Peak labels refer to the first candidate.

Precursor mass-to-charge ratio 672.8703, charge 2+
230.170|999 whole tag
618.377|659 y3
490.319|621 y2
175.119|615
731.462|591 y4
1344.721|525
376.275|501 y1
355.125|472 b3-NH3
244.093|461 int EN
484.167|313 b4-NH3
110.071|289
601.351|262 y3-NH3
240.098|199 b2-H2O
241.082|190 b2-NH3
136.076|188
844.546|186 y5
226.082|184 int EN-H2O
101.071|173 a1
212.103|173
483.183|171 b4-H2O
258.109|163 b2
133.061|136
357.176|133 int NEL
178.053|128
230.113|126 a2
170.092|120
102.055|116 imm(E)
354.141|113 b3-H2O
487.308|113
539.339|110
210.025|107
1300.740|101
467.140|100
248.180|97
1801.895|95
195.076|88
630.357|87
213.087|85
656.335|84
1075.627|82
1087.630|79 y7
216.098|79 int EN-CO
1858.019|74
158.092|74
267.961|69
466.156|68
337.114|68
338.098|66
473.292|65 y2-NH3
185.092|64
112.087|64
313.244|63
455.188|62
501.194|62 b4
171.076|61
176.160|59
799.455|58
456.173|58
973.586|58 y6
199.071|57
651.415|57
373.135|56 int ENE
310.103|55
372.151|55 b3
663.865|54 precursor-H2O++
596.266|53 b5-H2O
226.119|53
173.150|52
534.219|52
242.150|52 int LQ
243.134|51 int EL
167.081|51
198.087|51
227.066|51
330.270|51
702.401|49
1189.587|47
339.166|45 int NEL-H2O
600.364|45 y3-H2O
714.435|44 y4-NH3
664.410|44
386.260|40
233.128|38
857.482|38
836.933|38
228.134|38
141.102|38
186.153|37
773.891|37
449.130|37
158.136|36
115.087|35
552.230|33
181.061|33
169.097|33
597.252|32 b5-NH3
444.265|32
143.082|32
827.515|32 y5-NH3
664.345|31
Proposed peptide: QENELLQNK[+229.1629] - 99%
Mods: a TMT 6/10/11-plex tag on K9; Chemical formula: C54[13C]4H98N15[15N]O20; Precursor error: +0.9 ppm; Intensity explained: 58%; Cleavages seen: 7 of 8; Protein: Macoilin (MACO1, Q8N5G2); Taxon: Homo sapiens; Residues whose order the peaks leave open: Q1-E2

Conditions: The sample analysed here came from Homo sapiens. The sample: material: esophageal biopsy; multiplexed: Barrett's esophagus, paired adjacent normal and non-Barrett's control biopsies. Enzyme: trypsin. Which instrument? Q Exactive HF-X. Fragment peaks have been charge-reduced to 1+ wherever their charge could be determined.